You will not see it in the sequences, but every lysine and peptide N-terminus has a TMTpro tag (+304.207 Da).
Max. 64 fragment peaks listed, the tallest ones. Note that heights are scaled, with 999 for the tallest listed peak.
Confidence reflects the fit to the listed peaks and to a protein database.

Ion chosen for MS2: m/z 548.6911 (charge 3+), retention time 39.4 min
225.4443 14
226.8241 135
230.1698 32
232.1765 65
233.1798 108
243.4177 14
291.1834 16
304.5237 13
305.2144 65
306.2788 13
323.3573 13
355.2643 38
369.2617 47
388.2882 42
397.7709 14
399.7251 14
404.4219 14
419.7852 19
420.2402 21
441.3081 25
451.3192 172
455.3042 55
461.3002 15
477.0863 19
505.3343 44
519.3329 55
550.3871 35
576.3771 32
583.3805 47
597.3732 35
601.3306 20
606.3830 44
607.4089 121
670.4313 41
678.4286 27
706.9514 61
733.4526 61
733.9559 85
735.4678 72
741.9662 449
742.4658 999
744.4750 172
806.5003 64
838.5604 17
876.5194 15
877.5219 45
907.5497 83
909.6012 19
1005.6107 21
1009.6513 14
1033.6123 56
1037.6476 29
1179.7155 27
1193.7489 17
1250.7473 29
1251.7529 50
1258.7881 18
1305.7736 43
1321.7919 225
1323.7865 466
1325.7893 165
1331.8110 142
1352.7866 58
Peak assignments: y1 (451.3192), y2 (550.3871), y3 (607.4089), y4 (735.4678), y5 (806.5003), y6 (907.5497), b1++ (369.2617), b2 (838.5604), b2++ (419.7852), b3 (909.6012), b3++ (455.3042), b4++ (519.3329), b6 (1193.7489), b6++ (597.3732), whole tag (305.2144)
Assignment: KTAQGVK, 99%
Modifications: only the fixed ones; Theoretical neutral mass: 1643.0552 Da; Error: -2.3 ppm; Backbone bonds with an ion: 6 of 6; Measured neutral mass: 1643.051 Da

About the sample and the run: Proteins were subjected to digestion with trypsin. The instrument used was Orbitrap Fusion Lumos.